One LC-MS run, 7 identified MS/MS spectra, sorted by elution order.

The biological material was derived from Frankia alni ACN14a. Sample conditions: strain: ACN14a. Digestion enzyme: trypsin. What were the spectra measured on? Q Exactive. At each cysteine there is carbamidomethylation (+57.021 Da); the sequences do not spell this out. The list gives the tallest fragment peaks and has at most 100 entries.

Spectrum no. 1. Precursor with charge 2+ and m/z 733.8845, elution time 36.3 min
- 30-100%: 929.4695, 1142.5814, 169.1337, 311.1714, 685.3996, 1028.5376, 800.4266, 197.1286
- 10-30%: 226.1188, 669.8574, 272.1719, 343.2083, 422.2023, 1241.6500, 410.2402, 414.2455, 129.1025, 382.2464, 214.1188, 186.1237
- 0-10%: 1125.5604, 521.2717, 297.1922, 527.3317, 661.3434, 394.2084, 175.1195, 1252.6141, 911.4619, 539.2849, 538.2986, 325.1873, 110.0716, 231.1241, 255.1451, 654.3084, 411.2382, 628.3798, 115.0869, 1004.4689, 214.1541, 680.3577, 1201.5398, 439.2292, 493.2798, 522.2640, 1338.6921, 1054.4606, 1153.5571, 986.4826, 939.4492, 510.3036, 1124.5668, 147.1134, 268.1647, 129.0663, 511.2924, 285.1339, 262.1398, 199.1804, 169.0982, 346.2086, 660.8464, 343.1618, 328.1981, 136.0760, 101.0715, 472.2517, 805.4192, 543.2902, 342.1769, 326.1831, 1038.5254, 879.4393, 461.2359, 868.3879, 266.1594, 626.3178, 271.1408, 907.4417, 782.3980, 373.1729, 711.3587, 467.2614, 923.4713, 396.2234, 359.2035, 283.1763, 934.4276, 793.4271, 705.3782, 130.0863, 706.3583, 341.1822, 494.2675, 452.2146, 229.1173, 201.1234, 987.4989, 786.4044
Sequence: GAPVNVEDGTLAAPR
Est. probability: 99%
Protein match: Polyphosphate glucokinase (Polyphosphate-glucose phosphotransferase) (ppgK, Q0RE01)
Residues the ladder does not order: none
Peaks accounted for: 101.0715 [a2] | 129.0663 [b2] | 169.0982 [internal AP] | 169.1337 [internal PV-CO] | 175.1195 [y1] | 186.1237 [internal VN-CO] | 197.1286 [internal PV] | 201.1234 [internal VE-CO] | 214.1188 [internal VN] | 226.1188 [b3] | 229.1173 [internal VE] | 255.1451 [y2-NH3] | 268.1647 [internal APV] | 272.1719 [y2] | 297.1922 [a4] | 311.1714 [internal PVN] | 325.1873 [b4] | 326.1831 [y3-NH3] | 343.1618 [internal NVE] | 343.2083 [y3] | 410.2402 [internal PVNV] | 411.2382 [a5] | 414.2455 [y4] | 422.2023 [b5-NH3] | 439.2292 [b5] | 510.3036 [y5-NH3] | 521.2717 [b6-NH3] | 527.3317 [y5] | 538.2986 [b6] | 539.2849 [internal PVNVE] | 628.3798 [y6] | 654.3084 [internal PVNVED] | 660.8464 [y13-H2O++] | 661.3434 [y13-NH3++] | 669.8574 [y13++] | 685.3996 [y7] | 705.3782 [y14++] | 800.4266 [y8] | 911.4619 [y9-H2O] | 929.4695 [y9] | 1028.5376 [y10] | 1124.5668 [b12] | 1125.5604 [y11-NH3] | 1142.5814 [y11] | 1241.6500 [y12] | 1338.6921 [y13]

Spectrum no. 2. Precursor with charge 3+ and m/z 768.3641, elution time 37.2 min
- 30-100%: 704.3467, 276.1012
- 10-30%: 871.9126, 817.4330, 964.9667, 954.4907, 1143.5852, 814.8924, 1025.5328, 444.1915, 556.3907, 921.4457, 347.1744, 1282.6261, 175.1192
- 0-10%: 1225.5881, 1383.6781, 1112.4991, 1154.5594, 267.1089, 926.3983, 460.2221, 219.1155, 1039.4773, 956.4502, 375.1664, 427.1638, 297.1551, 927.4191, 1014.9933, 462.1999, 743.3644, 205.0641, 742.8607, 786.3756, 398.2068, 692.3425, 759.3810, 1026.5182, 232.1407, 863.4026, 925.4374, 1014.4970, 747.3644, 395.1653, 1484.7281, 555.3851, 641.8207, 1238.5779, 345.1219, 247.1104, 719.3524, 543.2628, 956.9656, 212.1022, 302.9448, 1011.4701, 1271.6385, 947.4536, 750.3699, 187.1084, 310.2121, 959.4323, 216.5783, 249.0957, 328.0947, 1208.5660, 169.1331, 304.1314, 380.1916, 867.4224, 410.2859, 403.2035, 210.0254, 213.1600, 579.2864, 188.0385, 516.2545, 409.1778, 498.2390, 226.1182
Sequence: AGM[Oxidation]VSVNGSTTGAEAHLPFGGNGR
Est. probability: 99%
Protein match: aldehyde dehydrogenase (NAD(+)) (aldH, Q0RHH2)
Residues the ladder does not order: A1-M3, P18-F19, G21-N22
Peaks accounted for: 175.1192 [y1] | 187.1084 [internal VS] | 205.0641 [internal GM[Oxidation]] | 212.1022 [b3-CH4SO] | 219.1155 [internal M[Oxidation]V-CO] | 232.1407 [y2] | 247.1104 [internal M[Oxidation]V] | 276.1012 [b3] | 304.1314 [internal GM[Oxidation]V] | 347.1744 [a4] | 375.1664 [b4] | 403.2035 [y4] | 444.1915 [b5-H2O] | 460.2221 [y5] | 462.1999 [b5] | 543.2628 [b6-H2O] | 641.8207 [y13++] | 692.3425 [y14++] | 704.3467 [y7] | 742.8607 [y15++] | 743.3644 [y15++ M+1] | 786.3756 [y16++] | 814.8924 [y17++] | 817.4330 [y8] | 863.4026 [y18-NH3++] | 871.9126 [y18++] | 921.4457 [y19++] | 954.4907 [y9] | 956.4502 [y20-NH3++] | 964.9667 [y20++] | 1014.4970 [y21++] | 1014.9933 [y21++ M+1] | 1025.5328 [y10] | 1154.5594 [y11] | 1208.5660 [y12-NH3] | 1225.5881 [y12] | 1282.6261 [y13] | 1383.6781 [y14] | 1484.7281 [y15]

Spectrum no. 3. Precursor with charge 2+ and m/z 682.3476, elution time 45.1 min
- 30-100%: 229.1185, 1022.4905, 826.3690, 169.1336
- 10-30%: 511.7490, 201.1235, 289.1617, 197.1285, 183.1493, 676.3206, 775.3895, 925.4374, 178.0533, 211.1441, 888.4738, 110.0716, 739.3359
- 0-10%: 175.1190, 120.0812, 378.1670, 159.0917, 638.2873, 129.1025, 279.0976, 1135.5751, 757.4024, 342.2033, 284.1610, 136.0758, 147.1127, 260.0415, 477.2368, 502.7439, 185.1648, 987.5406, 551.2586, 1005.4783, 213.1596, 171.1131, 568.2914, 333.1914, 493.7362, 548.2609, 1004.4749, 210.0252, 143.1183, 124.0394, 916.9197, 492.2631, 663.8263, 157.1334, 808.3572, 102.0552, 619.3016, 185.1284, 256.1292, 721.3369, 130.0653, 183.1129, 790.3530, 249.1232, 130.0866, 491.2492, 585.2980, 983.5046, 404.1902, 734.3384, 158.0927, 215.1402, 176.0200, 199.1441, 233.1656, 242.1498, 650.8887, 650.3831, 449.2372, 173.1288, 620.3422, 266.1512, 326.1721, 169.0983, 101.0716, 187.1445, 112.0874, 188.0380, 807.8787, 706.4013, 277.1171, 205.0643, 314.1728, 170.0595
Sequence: VEIPVSTSFDGGR
Est. probability: 99%
Protein match: TetR-family transcriptional regulator (FRAAL5462, Q0REL3)
Residues the ladder does not order: V1-E2
Peaks accounted for: 102.0552 [imm. E] | 112.0874 [imm. R-NH3] | 120.0812 [imm. F] | 158.0927 [y1-NH3] | 169.1336 [internal PV-CO] | 175.1190 [y1] | 183.1493 [internal IP-CO] | 197.1285 [internal PV] | 201.1235 [a2] | 211.1441 [internal IP] | 229.1185 [b2] | 266.1512 [internal PVS-H2O] | 284.1610 [internal PVS] | 289.1617 [y3] | 342.2033 [b3] | 404.1902 [y4] | 502.7439 [y10-H2O++] | 511.7490 [y10++] | 551.2586 [y5] | 568.2914 [y11++] | 638.2873 [y6] | 739.3359 [y7] | 808.3572 [y8-H2O] | 826.3690 [y8] | 925.4374 [y9] | 1004.4749 [y10-H2O] | 1005.4783 [y10-H2O M+1] | 1022.4905 [y10] | 1135.5751 [y11]

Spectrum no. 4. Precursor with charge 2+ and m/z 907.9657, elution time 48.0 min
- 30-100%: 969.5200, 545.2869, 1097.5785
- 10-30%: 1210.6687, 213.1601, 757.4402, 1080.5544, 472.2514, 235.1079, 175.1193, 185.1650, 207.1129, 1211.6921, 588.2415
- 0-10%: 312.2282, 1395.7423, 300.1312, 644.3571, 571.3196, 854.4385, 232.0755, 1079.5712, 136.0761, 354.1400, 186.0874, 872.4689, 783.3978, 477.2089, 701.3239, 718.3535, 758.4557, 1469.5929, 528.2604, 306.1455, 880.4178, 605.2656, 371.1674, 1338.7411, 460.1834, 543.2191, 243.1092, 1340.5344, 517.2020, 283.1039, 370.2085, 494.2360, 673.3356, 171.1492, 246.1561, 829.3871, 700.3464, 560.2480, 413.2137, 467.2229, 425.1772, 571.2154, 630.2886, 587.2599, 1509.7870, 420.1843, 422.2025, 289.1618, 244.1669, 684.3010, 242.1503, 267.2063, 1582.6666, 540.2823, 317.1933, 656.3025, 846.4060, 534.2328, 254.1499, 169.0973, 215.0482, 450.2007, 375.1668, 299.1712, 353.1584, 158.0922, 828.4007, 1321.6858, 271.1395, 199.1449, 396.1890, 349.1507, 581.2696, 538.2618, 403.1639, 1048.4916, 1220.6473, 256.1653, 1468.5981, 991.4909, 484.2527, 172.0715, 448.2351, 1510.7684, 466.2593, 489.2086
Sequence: AYANGQIQPDLVPMAAR
Est. probability: 99%
Protein match: Beta-ketoadipyl CoA thiolase with thiolase-like domain (FRAAL2097, Q0RNY9)
Residues the ladder does not order: A1-Y2
Peaks accounted for: 136.0761 [imm. Y] | 158.0922 [y1-NH3] | 172.0715 [internal NG] | 175.1193 [y1] | 185.1650 [internal LV-CO] | 186.0874 [internal AN] | 207.1129 [a2] | 213.1601 [internal LV] | 235.1079 [b2] | 242.1503 [internal QI] | 243.1092 [internal ANG] | 246.1561 [y2] | 299.1712 [internal GQI] | 300.1312 [internal NGQ] | 306.1455 [b3] | 317.1933 [y3] | 349.1507 [internal YAN] | 370.2085 [internal QIQ] | 371.1674 [internal ANGQ] | 403.1639 [b4-NH3] | 413.2137 [internal NGQI] | 420.1843 [b4] | 448.2351 [y4] | 460.1834 [b5-NH3] | 477.2089 [b5] | 528.2604 [y5-NH3] | 540.2823 [y10-H2O++] | 545.2869 [y5] | 587.2599 [b6-H2O] | 588.2415 [b6-NH3] | 605.2656 [b6] | 644.3571 [y6] | 700.3464 [b7-H2O] | 701.3239 [b7-NH3] | 718.3535 [b7] | 757.4402 [y7] | 828.4007 [b8-H2O] | 829.3871 [b8-NH3] | 846.4060 [b8] | 872.4689 [y8] | 969.5200 [y9] | 1079.5712 [y10-H2O] | 1080.5544 [y10-NH3] | 1097.5785 [y10] | 1210.6687 [y11] | 1321.6858 [y12-NH3] | 1395.7423 [y13] | 1509.7870 [y14]

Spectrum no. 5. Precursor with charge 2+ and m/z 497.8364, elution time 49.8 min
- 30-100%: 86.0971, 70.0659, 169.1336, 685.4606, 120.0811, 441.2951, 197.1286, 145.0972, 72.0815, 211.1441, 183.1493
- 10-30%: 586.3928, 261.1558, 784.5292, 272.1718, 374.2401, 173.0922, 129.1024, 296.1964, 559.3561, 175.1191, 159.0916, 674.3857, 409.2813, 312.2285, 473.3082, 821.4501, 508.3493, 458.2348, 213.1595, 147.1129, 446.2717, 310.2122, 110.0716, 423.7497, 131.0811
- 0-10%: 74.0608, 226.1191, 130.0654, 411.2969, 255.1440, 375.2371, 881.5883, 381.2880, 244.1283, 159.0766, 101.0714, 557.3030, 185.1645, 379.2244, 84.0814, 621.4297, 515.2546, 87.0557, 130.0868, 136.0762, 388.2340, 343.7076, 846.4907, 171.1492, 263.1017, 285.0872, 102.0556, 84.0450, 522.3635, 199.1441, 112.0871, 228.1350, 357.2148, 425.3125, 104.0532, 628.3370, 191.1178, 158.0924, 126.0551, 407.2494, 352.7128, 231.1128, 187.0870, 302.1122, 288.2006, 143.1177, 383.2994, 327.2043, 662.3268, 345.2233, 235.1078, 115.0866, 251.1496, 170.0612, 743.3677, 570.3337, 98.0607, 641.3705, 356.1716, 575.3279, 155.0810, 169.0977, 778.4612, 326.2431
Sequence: LPVVLVINK
Est. probability: 99%
Protein match: Large ribosomal subunit assembly factor BipA (typA, Q0RCR8)
Residues the ladder does not order: none
Peaks accounted for: 70.0659 [imm. P] | 72.0815 [imm. V] | 84.0814 [imm. K-NH3] | 86.0971 [imm. L/I] | 87.0557 [imm. N] | 129.1024 [y1-H2O] | 130.0868 [y1-NH3] | 147.1129 [y1] | 169.1336 [internal PV-CO] | 171.1492 [internal VV-CO] | 183.1493 [a2] | 185.1645 [internal VL-CO] | 197.1286 [internal PV] | 199.1441 [internal VV] | 211.1441 [b2] | 213.1595 [internal VL] | 228.1350 [internal IN] | 244.1283 [y2-NH3] | 261.1558 [y2] | 296.1964 [internal PVV] | 310.2122 [b3] | 312.2285 [internal VVL] | 326.2431 [internal LVI] | 327.2043 [internal VIN] | 357.2148 [y3-NH3] | 374.2401 [y3] | 381.2880 [a4] | 409.2813 [b4] | 411.2969 [internal VVLV] | 425.3125 [internal VLVI] | 441.2951 [y8++] | 473.3082 [y4] | 508.3493 [internal PVVLV] | 522.3635 [b5] | 586.3928 [y5] | 621.4297 [b6] | 685.4606 [y6] | 784.5292 [y7] | 881.5883 [y8]
Likely interfering peptide: TAFDLASLR, charge 2, m/z 497.27; its peaks: 173.0922 [b2] | 175.1191 [y1] | 288.2006 [y2] | 375.2371 [y3] | 446.2717 [y4] | 559.3561 [y5] | 674.3857 [y6] | 821.4501 [y7]

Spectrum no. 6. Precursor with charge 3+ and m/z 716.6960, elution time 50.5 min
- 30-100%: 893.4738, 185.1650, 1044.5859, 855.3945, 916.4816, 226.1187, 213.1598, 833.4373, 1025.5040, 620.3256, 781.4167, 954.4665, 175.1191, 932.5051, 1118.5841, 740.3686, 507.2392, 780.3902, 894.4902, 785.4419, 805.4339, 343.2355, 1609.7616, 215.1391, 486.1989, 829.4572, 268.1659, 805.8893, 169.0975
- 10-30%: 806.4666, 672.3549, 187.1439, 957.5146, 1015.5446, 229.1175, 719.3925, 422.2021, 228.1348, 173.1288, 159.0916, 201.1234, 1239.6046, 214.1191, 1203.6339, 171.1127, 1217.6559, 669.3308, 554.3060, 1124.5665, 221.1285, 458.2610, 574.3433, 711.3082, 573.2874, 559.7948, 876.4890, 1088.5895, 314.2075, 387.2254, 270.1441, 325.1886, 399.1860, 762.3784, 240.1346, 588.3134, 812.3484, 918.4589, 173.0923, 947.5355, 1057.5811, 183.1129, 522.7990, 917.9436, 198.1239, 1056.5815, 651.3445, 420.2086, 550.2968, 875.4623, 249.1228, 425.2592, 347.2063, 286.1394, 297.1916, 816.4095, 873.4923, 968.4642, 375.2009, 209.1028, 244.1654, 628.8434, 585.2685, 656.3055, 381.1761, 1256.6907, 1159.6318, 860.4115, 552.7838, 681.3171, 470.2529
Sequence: VITPQPSWDVAVDADELHR
Est. probability: 99%
Protein match: HD domain-containing protein (FRAAL3713, Q0RJF6)
Residues the ladder does not order: V1-I2, P4-Q5, P6-W8, L17-H18
Peaks accounted for: 159.0916 [imm. W] | 175.1191 [y1] | 185.1650 [a2] | 213.1598 [b2] | 286.1394 [internal DVA] | 314.2075 [b3] | 425.2592 [y3] | 486.1989 [internal PSWD] | 554.3060 [y4] | 585.2685 [internal PSWDV] | 656.3055 [internal PSWDVA] | 669.3308 [y5] | 711.3082 [internal PQPSWD] | 740.3686 [y6] | 855.3945 [y7] | 860.4115 [y15-H2O++] | 917.9436 [y16++] | 954.4665 [y8] | 968.4642 [y17++] | 1025.5040 [y9] | 1124.5665 [y10] | 1239.6046 [y11] | 1609.7616 [y14]
Likely interfering peptide: IVAEHTEIPAGVVNVISSADK, charge 3, m/z 717.06; its peaks: 420.2086 [y4] | 507.2392 [y5] | 550.2968 [b5] | 620.3256 [y6] | 651.3445 [b6] | 719.3925 [y7] | 780.3902 [b7] | 833.4373 [y8] | 893.4738 [b8] | 932.5051 [y9] | 1088.5895 [y11] | 1118.5841 [b11] | 1159.6318 [y12] | 1217.6559 [b12] | 1256.6907 [y13]

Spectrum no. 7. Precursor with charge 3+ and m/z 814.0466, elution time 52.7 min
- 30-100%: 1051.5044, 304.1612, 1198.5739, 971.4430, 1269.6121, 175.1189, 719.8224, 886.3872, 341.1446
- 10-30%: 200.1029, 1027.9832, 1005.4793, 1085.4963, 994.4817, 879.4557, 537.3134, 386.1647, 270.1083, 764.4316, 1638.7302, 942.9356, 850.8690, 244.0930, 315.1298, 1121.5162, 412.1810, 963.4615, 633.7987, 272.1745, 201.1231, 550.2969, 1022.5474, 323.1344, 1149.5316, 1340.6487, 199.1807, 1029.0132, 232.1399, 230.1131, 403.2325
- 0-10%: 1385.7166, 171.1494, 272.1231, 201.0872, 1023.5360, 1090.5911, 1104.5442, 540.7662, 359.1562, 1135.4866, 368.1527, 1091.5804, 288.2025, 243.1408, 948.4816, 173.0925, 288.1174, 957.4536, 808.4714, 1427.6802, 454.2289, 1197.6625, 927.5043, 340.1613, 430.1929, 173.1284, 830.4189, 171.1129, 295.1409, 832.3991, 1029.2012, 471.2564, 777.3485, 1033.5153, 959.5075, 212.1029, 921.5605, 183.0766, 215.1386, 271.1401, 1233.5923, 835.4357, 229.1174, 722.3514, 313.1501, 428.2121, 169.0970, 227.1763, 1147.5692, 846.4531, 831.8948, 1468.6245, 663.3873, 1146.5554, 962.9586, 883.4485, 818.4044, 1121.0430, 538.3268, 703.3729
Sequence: AAGADIGLAFDGDADRCFVVDER
Est. probability: 99%
Protein match: Phosphohexose mutases (manB, Q0RR89)
Residues the ladder does not order: F10-D11, G12-D13, A14-D15, R16-D21
Peaks accounted for: 175.1189 [y1] | 200.1029 [b3] | 244.0930 [internal GAD] | 271.1401 [b4] | 304.1612 [y2] | 315.1298 [internal AGAD] | 368.1527 [b5-H2O] | 386.1647 [b5] | 540.7662 [y8++] | 633.7987 [y10++] | 719.8224 [y12++] | 850.8690 [y14++] | 886.3872 [y15++] | 942.9356 [y16++] | 971.4430 [y17++] | 1027.9832 [y18++] | 1085.4963 [y19++] | 1149.5316 [y21++]